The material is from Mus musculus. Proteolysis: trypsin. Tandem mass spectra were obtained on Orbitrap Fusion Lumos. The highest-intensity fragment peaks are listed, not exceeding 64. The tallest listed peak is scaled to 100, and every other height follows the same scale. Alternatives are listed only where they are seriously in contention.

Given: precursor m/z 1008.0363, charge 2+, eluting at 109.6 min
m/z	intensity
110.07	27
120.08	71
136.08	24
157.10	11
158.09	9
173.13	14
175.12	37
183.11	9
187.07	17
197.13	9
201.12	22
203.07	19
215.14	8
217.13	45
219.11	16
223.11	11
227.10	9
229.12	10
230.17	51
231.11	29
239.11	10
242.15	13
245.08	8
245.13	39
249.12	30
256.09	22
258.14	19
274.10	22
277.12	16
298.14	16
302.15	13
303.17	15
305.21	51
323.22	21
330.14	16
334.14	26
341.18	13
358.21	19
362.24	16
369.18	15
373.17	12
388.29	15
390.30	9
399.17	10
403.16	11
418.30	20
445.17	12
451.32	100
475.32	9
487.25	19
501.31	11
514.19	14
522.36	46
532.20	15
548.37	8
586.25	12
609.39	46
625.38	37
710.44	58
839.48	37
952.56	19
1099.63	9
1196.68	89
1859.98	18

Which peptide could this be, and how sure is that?
EFADSLGVPFLETSAK(tmtpro)
Probability: 99%
Runners-up: nothing close

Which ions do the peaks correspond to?
y1 451.32 | y8 1196.68 | imm(F) 120.08 | y4 710.44 | tag ion 305.21 | y3 609.39 | y2 522.36 | y5 839.48 | a2 249.12 | int(FAD) 334.14 | int(ADS-18) 256.09 | int(ADS) 274.10 | int(SLG) 258.14 | y6 952.56 | int(PFL) 358.21 | int(PFLE) 487.25 | b3-18 330.14 | b2 277.12 | b5-18 532.20 | int(DSLG) 373.17 | b4-18 445.17 | y7 1099.63

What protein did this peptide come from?
Ras-related protein Rab-1B (Rab1b, Q9D1G1), residues 138 to 153.

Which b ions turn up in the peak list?
b2.

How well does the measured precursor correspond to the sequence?
From the calculated m/z, 1008.0365, an error of -0.2 ppm follows.

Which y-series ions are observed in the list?
y1, y2, y3, y4, y5, y6, y7 and y8.